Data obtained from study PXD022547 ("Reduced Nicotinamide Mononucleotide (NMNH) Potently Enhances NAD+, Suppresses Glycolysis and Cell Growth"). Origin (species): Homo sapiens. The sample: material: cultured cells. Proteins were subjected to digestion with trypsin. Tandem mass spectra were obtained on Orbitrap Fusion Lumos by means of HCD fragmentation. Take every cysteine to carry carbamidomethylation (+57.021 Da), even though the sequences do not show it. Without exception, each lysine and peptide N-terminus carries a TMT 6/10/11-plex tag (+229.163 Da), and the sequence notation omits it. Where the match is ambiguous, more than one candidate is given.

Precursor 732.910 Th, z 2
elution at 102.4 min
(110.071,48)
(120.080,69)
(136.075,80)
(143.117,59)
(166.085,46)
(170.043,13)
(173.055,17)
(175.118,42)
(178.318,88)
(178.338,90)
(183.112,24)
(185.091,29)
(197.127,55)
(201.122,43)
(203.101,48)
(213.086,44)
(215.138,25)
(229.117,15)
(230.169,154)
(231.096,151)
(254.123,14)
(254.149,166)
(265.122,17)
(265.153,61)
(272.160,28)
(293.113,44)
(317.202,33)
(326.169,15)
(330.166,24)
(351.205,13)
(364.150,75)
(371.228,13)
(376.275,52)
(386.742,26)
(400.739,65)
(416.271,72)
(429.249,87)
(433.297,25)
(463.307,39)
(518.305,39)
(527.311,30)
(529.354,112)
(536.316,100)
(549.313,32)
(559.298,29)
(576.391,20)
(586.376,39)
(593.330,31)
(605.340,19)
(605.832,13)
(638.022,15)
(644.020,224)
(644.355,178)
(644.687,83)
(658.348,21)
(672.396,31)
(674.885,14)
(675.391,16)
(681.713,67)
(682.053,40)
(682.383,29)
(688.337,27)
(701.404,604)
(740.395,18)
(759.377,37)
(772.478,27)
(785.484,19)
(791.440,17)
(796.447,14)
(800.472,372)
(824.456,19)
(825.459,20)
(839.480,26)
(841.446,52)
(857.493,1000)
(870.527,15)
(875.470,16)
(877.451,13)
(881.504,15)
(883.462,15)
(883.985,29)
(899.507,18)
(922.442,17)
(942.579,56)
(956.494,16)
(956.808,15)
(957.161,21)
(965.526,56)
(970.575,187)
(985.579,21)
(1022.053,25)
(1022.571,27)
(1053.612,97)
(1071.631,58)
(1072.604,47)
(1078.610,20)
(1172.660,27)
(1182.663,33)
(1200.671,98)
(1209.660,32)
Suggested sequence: SVLGDVGITEVF [confident]
Modifications: only the fixed ones
Bonds covered: 11 of 11
Protein: Alpha-1-antiproteinase (SERPINA1, P34955)
Neutral mass: 1463.805 Da
Specificity: one end was not made by the enzyme
Order not fixed by the main ion series: none
Fragment matches: {"y1+": 166.085, "y2+": 265.153, "b1+": 317.202, "b2+": 416.271, "b3+": 529.354, "b4+": 586.376, "b5+": 701.404, "b6+": 800.472, "b7+": 857.493, "b8+": 970.575, "b9+": 1071.631, "b10+": 1200.671, "b7-H2O+": 839.480, "b9-H2O+": 1053.612, "b10-H2O+": 1182.663, "a6+": 772.478, "a8+": 942.579, "internal-GD": 173.055, "internal-IT-H2O": 197.127, "internal-EV-CO": 201.122, "internal-TE-CO": 203.101, "internal-TE-H2O": 213.086, "internal-IT": 215.138, "internal-EV": 229.117, "internal-TE": 231.096, "internal-GIT-H2O": 254.149, "internal-GIT": 272.160, "internal-TEV": 330.166, "internal-VGIT": 371.228, "Imm-F": 120.080, "cleaved tag": 230.169}